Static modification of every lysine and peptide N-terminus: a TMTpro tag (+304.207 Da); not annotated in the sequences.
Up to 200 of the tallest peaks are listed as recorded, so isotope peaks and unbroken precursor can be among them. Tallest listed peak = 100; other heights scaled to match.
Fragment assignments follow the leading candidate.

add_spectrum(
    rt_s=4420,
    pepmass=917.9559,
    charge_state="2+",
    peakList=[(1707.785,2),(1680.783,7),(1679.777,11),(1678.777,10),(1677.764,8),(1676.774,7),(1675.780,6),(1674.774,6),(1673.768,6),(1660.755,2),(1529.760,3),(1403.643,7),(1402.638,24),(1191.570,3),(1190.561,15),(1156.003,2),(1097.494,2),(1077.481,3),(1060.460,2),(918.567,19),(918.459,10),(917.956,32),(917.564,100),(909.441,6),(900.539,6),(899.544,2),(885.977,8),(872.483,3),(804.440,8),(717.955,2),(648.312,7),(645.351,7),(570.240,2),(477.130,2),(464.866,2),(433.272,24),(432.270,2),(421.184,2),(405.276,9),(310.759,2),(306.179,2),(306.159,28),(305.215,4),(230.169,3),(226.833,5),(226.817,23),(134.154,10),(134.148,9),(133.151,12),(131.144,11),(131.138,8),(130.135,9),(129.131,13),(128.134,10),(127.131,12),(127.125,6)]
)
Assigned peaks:
306.159,y2
421.184,y3
648.312,y5
1077.481,y8
1190.561,y9
1402.638,y11
433.272,b1
645.351,b3
872.483,b5
1529.760,b10
405.276,a1
909.441,parent-NH3 2+
917.956,parent 2+
305.215,cleaved tag
127.125,tag reporter
127.131,tag reporter
128.134,tag reporter
129.131,tag reporter
130.135,tag reporter
131.138,tag reporter
131.144,tag reporter
133.151,tag reporter
134.148,tag reporter
134.154,tag reporter
918.459,parent 2+ isotope
1191.570,y9 isotope
1403.643,y11 isotope
Candidate sequences:
- QPDLNWENLDMR [99%]
Modifications: only the fixed ones | Formula: C73[13C]7H124N20[15N]2O25S | Precursor error: -1.7 ppm | Bonds covered: 7 of 11 | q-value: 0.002 | Protein match: Alpha-amylase (malA, Q6MKU9) | Taxon: Bdellovibrio bacteriovorus | Order not fixed by the main ion series: P2-D3, W6-E7, N8-L9, M11-R12

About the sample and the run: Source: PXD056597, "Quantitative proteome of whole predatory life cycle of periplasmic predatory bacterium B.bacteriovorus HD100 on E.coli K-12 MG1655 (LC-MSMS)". Material from Bdellovibrio bacteriovorus HD100 was analysed. Sample conditions: strain: HD100 and K-12 MG1655; material: cell pellet; genotype: wild type; medium: Ca/HEPES buffer. Protease used: trypsin. Acquisition was done on Orbitrap Fusion Lumos.